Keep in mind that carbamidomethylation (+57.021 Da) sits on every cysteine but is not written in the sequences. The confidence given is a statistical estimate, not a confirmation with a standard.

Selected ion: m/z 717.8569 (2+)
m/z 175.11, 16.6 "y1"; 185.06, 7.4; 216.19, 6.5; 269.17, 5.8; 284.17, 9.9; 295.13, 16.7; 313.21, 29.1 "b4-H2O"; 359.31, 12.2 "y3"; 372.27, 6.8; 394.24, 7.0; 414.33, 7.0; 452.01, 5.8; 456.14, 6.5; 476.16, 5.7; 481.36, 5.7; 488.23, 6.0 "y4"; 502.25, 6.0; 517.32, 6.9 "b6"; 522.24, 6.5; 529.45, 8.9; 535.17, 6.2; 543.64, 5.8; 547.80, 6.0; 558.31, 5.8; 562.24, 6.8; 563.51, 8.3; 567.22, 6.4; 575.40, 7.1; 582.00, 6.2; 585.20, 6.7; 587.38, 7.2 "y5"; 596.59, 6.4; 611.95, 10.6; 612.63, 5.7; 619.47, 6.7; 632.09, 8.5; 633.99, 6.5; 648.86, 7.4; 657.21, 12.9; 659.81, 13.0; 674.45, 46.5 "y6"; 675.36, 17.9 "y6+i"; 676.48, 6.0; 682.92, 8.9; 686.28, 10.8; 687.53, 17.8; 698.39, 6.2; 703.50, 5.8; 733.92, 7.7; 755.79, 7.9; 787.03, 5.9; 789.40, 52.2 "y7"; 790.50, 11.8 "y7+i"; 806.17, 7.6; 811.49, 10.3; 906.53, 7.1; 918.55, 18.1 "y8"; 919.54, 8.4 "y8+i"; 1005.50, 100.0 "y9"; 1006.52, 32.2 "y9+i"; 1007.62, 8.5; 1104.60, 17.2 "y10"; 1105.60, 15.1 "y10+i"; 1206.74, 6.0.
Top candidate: GATTVSEN[Deamidated]SVEAIR
How sure: very high, 98%
Modified residues: deamidation on N8 | Chemical formula: C58H99N17O25 | Theoretical neutral mass: 1433.6998 Da | Intensity explained: 52% | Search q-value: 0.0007 | Protein's organism: Trichodesmium erythraeum | Order not shown by the fragments: G1-T4, A12-I13

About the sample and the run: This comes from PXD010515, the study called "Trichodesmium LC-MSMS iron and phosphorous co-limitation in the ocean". Sample: Trichodesmium erythraeum IMS101. Sample conditions: strain: IMS101. Protein cleavage by trypsin. The measurements were made on Orbitrap Fusion. Fragments were measured at unit resolution, so match them within 0.5 m/z.